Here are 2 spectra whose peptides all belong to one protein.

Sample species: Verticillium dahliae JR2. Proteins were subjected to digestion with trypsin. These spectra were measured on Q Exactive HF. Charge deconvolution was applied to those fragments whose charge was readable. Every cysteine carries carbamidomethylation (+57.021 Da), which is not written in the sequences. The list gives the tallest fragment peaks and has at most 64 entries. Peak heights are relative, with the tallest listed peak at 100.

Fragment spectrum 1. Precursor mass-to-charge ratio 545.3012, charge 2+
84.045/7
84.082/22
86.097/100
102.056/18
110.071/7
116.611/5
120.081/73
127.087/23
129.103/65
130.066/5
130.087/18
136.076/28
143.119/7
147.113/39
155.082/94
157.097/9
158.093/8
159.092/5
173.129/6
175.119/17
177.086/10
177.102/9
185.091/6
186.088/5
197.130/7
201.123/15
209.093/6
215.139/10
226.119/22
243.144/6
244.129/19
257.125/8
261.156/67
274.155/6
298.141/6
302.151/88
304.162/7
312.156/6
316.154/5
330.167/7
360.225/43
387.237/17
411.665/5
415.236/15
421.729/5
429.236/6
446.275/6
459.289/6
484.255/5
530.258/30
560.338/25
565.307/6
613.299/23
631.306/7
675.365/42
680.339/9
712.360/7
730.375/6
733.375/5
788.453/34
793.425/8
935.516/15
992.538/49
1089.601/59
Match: PGFLDTVVNK (99%)
Peak annotations:
84.082: imm. K-NH3
86.097: imm. L/I
120.081: imm. F
127.087: a2
129.103: y1-H2O
130.087: y1-NH3
147.113: y1
155.082: b2
173.129: int. TV-CO
201.123: int. TV
243.144: y2-H2O
244.129: y2-NH3
261.156: y2
274.155: a3
302.151: b3
312.156: int. LDT-H2O
330.167: int. LDT
360.225: y3
387.237: a4
415.236: b4
429.236: int. LDTV
459.289: y4
530.258: b5
560.338: y5
613.299: b6-H2O
631.306: b6
675.365: y6
712.360: b7-H2O
730.375: b7
788.453: y7
935.516: y8
992.538: y9

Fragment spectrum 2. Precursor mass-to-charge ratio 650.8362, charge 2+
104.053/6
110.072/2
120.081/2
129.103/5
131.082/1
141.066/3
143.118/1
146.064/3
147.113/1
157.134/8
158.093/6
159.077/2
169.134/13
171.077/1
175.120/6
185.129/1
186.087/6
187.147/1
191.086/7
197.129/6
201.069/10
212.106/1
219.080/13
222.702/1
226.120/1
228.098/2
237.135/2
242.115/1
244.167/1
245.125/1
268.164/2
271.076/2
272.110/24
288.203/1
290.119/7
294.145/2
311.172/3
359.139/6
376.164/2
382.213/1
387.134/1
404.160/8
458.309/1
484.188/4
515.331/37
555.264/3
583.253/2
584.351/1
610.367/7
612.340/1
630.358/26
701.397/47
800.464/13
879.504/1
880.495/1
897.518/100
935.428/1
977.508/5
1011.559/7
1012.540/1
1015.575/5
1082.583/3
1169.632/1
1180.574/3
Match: MSANPVAN(deam)GGLLR (99%)
Peak annotations:
104.053: imm. M
131.082: int. SA-CO
141.066: int. SA-H2O
158.093: y1-NH3
159.077: int. SA
169.134: int. PV-CO
175.120: y1
186.087: int. AN
191.086: a2
197.129: int. PV
201.069: b2-H2O
219.080: b2
268.164: int. PVA
272.110: b3-H2O
288.203: y2
290.119: b3
311.172: int. NPV
376.164: a4
387.134: b4-NH3
404.160: b4
458.309: y4
484.188: b5-NH3
515.331: y5
583.253: b6-NH3
630.358: y6
701.397: y7
800.464: y8
880.495: y9-NH3
897.518: y9
1011.559: y10
1169.632: y12

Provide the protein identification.
Phosphoketolase (BJF96_g5862, A0A2J8DGH6).

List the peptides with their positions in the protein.
MSANPVANGGLLR (381-393), PGFLDTVVNK (563-572).

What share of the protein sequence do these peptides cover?
23 of 818 amino acid residues (3%).